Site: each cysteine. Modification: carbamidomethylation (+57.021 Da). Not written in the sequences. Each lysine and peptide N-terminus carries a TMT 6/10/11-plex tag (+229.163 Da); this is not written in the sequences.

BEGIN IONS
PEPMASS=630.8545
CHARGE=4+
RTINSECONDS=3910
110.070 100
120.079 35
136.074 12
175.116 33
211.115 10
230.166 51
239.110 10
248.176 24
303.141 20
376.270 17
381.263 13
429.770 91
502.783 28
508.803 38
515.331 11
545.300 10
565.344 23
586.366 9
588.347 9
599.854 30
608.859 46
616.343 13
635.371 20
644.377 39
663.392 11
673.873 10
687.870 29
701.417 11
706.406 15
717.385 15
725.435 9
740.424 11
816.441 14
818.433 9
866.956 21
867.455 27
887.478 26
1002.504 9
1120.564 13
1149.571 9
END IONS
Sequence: VKGDGTISAITEKETHF, 99%
PTMs: only the fixed ones
Monoisotopic mass: 2519.4204 Da
Precursor error: -12.5 ppm
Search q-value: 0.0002
Identified fragments: Imm-H = 110.070; b4++ = 429.770; intact tag = 230.166; b8++ = 608.859; b9++ = 644.377; b6++ = 508.803; Imm-F = 120.079; b8-H2O++ = 599.854; b7++ = 565.344; b9-H2O++ = 635.371; y2 = 303.141; TEKE internal = 717.385; b14+++ = 706.406; y7 = 1120.564; EKE internal = 616.343; b13+++ = 663.392; TH-CO internal = 211.115; TH internal = 239.110; TEK internal = 588.347
Further peaks fit a co-eluting peptide: SVVARFDAGELITQR [z=3] - y1 = 175.116; b3 = 515.331; b4 = 586.366; y7 = 816.441; y8 = 887.478; y9 = 1002.504; y10 = 1149.571

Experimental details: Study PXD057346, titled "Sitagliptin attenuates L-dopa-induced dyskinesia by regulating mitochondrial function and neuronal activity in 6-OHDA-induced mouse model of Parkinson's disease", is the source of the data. Taxon: Mus musculus. Recorded for this sample: run type: fraction series; material: striatum; mixed conditions: vehicle + L-dopa and sitagliptin + L-dopa; fraction: fraction 07. The proteins were cleaved with trypsin. MS/MS on Orbitrap Exploris 240, fragmentation by HCD.